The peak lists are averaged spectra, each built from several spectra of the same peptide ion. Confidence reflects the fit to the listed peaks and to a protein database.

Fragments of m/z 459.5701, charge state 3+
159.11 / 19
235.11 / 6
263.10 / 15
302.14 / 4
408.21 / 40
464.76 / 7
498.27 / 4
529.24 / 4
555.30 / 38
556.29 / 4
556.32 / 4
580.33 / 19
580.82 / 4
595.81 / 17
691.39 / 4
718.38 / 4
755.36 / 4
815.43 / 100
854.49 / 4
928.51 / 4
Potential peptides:
1) SVDFLPYGSHVR 99%
Explained intensity: 84%
Backbone bonds with an ion: 7 of 11
Order not fixed by the main ion series: S1-V2, S9-R12
Peak assignments:
* 159.11 = a2
* 235.11 = int. DF-CO
* 263.10 = int. DF
* 302.14 = b3
* 408.21 = y7^2+
* 464.76 = y8^2+
* 498.27 = y4
* 555.30 = y5
* 595.81 = y10^2+
* 718.38 = y6
* 815.43 = y7
* 928.51 = y8

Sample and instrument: The analysed material came from Zea mays. Fragmentation was done with CID.